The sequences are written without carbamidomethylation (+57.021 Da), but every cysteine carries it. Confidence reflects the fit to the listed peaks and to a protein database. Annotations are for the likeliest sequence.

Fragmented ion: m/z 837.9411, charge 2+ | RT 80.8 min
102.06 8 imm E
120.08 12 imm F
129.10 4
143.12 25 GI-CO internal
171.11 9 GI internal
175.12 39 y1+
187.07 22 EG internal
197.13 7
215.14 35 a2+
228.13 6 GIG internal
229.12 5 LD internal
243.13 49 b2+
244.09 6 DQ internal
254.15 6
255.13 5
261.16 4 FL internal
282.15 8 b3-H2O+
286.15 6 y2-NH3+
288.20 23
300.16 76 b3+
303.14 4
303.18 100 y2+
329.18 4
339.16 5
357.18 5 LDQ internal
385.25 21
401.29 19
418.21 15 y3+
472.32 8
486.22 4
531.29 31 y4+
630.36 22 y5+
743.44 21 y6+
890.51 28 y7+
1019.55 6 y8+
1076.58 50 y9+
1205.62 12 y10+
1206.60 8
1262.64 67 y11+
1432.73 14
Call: LEGIGEGEFLVLDQR
How sure: secure
Modified residues: none
Formula: C74H119N19O25
Monoisotopic mass: 1673.8625 Da
Error: +3.1 ppm
Cleavages seen: 13 of 14
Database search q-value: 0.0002
Taxon: Homo sapiens
Neutral mass: 1673.868 Da
Residues whose order the peaks leave open: L1-E2

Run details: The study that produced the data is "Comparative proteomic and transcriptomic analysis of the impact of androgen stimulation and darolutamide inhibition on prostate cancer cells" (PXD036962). Organism: Homo sapiens. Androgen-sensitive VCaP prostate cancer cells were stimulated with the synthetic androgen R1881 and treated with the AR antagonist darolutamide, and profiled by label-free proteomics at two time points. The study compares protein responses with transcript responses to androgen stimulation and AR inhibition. Conditions of this sample: strain: VCaP; material: prostate cancer cell line. Digestion: trypsin. The instrument in this experiment was Q Exactive Plus; ions were fragmented by HCD.